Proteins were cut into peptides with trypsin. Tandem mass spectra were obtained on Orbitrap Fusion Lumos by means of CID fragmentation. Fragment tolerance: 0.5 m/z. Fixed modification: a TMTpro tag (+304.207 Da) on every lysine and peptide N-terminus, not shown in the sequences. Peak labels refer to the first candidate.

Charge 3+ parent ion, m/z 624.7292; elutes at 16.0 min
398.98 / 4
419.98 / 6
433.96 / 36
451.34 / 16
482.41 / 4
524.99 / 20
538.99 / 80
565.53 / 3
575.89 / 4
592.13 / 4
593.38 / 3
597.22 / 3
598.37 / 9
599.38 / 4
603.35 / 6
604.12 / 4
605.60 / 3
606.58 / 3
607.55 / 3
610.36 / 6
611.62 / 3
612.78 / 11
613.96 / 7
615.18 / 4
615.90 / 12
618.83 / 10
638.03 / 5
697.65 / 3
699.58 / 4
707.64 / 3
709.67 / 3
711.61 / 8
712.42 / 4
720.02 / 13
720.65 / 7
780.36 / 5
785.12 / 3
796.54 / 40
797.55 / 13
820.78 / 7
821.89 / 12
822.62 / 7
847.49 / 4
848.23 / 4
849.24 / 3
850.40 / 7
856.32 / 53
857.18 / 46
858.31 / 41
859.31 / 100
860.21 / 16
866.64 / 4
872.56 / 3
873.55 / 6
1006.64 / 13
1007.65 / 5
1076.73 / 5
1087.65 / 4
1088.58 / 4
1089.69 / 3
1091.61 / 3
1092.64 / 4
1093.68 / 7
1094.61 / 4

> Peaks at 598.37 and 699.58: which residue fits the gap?
The separation is 101.21, consistent with threonine (T) at residue mass 101.05.

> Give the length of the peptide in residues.
Residue count: 8.

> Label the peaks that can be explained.
451.34: y_1, 598.37: y_2, 699.58: y_3, 796.54: y_4, 1006.64: y_6, 720.02: y_7^2, 866.64: b_2, 433.96: b_2^2, 1076.73: b_4, 538.99: b_4^2, 638.03: b_6^2, 711.61: b_7^2, 618.83: p-H2O^3, 599.38: y_2 13C, 797.55: y_4 13C, 1007.65: y_6 13C

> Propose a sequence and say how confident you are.
EKPLPTFK
Reliability: high

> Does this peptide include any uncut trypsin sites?
None were missed.

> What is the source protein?
Phosphatidylinositol 4-phosphate 5-kinase type-1 alpha (PIP5K1A, Q99755), residues 275 to 282 (not unique: other genes encoding it, 1).